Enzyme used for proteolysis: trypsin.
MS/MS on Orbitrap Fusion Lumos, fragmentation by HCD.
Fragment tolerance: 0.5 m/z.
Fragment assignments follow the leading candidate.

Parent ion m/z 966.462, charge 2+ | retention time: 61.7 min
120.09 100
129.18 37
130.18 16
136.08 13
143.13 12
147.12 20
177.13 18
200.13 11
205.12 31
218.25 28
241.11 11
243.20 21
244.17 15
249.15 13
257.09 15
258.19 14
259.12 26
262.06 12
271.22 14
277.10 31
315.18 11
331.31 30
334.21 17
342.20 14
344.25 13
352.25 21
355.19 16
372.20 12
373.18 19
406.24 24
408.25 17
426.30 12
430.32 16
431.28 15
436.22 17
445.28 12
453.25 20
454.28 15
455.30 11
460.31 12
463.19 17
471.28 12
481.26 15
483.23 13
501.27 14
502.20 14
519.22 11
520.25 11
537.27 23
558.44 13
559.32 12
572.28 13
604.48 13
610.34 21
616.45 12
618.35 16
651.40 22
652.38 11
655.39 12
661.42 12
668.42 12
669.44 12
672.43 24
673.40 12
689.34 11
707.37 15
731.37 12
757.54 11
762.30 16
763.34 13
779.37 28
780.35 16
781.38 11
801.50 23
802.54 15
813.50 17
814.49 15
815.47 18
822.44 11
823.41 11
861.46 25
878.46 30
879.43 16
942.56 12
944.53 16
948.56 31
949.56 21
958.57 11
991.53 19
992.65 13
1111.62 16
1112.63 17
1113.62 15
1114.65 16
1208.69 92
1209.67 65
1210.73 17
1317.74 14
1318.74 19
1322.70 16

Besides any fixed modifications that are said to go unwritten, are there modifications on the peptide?
The answer is no.

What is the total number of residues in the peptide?
It has 16 residues.

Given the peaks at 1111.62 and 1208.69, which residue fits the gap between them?
Difference 97.07, in line with proline (P) (residue mass 97.05).

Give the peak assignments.
1208.69,y10
1209.67,y10 iso1
129.18,y1-H2O
948.56,y8
205.12,b2
331.31,y3
218.25,y2
672.43,y6
801.50,y7
949.56,y8 iso1
610.34,b5
352.25,b3
453.25,a4
147.12,y1
177.13,a2
463.19,b4-H2O
334.21,b3-H2O
1322.70,y11
430.32,y4
1111.62,y9
481.26,b4
707.37,b6-NH3
802.54,y7 iso1
136.08,Imm-Y
558.44,y5
673.40,y6 iso1
655.39,y6-NH3

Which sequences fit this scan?
1. FGFEENPYFENQVIAK (confidence 0.99)

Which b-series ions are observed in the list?
b2, b3, b4 and b5.

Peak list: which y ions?
y1, y2, y3, y4, y5, y6, y7, y8, y9, y10 and y11.

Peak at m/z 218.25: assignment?
The peak at m/z 218.25 belongs to y2, i.e. the last 2 residues (AK), charge 1+.